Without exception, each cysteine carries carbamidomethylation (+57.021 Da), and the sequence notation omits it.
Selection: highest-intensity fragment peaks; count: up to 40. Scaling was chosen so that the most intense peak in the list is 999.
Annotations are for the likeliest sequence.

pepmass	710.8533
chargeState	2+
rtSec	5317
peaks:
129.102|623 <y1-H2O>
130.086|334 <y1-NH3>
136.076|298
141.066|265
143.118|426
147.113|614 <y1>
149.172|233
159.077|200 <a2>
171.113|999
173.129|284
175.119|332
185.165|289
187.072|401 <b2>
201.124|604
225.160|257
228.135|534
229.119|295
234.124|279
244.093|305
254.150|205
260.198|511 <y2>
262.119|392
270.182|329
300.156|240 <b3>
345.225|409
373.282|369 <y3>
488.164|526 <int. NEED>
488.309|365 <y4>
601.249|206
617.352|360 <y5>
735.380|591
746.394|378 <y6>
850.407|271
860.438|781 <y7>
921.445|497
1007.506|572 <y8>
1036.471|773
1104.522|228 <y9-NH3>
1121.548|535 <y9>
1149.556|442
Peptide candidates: {"ADINFNEEDILK": "99%"}
PTMs: none; Chemical formula: C62H97N15O23; Calculated monoisotopic mass: 1419.6882 Da; Error: +2.7 ppm; Explained intensity: 43%; Backbone bonds with an ion: 10 of 11; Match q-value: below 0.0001; From protein: TIGR00255 family protein (HMPREF0397_1846, D5RF61); Taxon: Fusobacterium nucleatum; Neutral mass: 1419.692 Da; Order not fixed by the main ion series: A1-D2
Likely interfering peptide: VAVLDADFQDAVR/2 at m/z 709.87, with 171.113 = b2, 175.119 = y1, 270.182 = b3, 345.225 = y3, 735.380 = y6, 850.407 = y7, 921.445 = y8, 1036.471 = y9, 1149.556 = y10

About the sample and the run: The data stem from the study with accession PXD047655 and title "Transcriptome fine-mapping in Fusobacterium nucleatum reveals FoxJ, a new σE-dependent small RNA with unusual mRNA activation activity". Sample origin: Fusobacterium nucleatum subsp. nucleatum ATCC 23726. Recorded for this sample: strain: ATCC 23726; material: cells; genome: NZ_CP028109.1. Protein cleavage by trypsin. The instrument in this experiment was Orbitrap Fusion; ions were fragmented by HCD.